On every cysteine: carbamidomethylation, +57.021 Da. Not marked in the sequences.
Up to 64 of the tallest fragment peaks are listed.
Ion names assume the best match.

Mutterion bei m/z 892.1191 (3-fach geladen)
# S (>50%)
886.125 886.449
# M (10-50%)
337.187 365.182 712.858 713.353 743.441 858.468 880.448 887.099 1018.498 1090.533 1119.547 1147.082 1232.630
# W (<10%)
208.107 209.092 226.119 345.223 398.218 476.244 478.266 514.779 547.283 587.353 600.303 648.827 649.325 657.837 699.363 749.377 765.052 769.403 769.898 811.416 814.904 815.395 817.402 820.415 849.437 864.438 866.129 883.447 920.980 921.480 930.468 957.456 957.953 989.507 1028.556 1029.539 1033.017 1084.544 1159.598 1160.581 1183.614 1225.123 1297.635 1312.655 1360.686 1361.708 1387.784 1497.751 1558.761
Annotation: y3 +GIR = 345.223, y5 +LE = 587.353, y7 +GV = 743.441, y8 +N(deam) = 858.468, y9 +C = 1018.498, y10 +T = 1119.547, y11 +L = 1232.630, y12 +Q = 1360.686, y13 +H = 1497.751, y13++ = 749.377, y14++ +M = 814.904, y15++ +V = 864.438, y16++ +L = 920.980, y17++ +H = 989.507, y18++ +S = 1033.017, y19++ +D = 1090.533, y20++ +I = 1147.082, y22++ +GV = 1225.123, y23+++ +P = 849.437, b2 +QP = 226.119, b12++ = 657.837, b2-H2O = 208.107, b2-NH3 = 209.092, b4-NH3 = 365.182, b5-NH3 = 478.266, b9-NH3 = 930.468, b10-H2O = 1028.556, b10-NH3 = 1029.539, b10-H2O++ = 514.779, b11-H2O = 1159.598, b11-NH3 = 1160.581, b12-NH3 = 1297.635, b12-H2O++ = 648.827, b12-NH3++ = 649.325, b13-H2O++ = 712.858, b13-NH3++ = 713.353, b14-H2O++ = 769.403, b14-NH3++ = 769.898, b15-NH3++ = 820.415, b17-H2O++ = 957.456, b17-NH3++ = 957.953, p-H2O+++ = 886.125, p-NH3+++ = 886.449, y16++ isotope = 921.480
Rank 1: QPGVIDSHLVMHQLTCN(deam)GVLEGIR - 99%
Modifications: deamidation on N17; Formula: C114H188N34O36S2; Precursor error: -0.5 ppm; Share of listed intensity explained: 78%; From protein: Myosin heavy chain, muscle (PSYICH_LOCUS1747, A0A9P0CBR1); Position in protein: 679-702; Observed mass: 2673.335 Da

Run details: Taxonomy: Psylliodes chrysocephalus. Recorded for this sample: material: whole body, adult females (pool of 4). The proteins underwent trypsin digestion. For these measurements the instrument was Q Exactive and fragmentation was done by HCD.